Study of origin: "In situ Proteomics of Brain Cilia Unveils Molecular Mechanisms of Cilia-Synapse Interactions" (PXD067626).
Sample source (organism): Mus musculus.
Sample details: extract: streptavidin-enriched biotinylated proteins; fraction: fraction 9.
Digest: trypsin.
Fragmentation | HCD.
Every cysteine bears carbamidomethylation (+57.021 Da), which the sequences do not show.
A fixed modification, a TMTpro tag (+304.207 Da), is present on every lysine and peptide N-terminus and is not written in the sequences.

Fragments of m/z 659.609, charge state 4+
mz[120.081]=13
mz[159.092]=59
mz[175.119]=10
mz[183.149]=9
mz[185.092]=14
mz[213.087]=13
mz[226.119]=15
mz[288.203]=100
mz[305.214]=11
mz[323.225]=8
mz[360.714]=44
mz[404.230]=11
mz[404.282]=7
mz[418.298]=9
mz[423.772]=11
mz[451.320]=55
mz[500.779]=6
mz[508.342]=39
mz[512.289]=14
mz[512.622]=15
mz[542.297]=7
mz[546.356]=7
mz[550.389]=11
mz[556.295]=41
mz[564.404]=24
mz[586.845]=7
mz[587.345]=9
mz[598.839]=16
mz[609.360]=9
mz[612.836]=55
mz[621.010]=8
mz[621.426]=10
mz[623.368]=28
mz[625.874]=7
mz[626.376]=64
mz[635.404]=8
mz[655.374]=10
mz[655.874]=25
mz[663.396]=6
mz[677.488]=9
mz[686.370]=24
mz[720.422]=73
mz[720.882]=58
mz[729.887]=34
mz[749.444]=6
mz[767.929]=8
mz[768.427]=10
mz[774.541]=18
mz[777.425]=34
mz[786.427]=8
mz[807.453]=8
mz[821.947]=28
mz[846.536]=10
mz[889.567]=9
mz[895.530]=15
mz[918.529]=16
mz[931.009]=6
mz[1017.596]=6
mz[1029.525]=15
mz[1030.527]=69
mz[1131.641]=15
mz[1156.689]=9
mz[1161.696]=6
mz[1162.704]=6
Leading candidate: LQGHQDQIFSLAWSPDGK (prob. 0.99)
Mods: only the fixed ones | Backbone bonds with an ion: 13 of 17 | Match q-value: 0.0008 | Precursor neutral mass: 2634.407 Da | Residues the ladder does not order: G3-Q7
Assigned peaks: 720.422: y4; 159.092: immonium W; 720.882: b10-H2O++; 612.836: b8++; 451.320: y1; 360.714: y4++; 556.295: b7++; 508.342: y2; 777.425: b11-H2O++; 729.887: b10++; 623.368: y3; 821.947: b12++; 686.370: b9++; 185.092: int SP; 120.081: immonium F; 213.087: int PD; 305.214: intact tag; 404.230: y5++; 418.298: b1; 807.453: y5; 786.427: b11++; 546.356: b2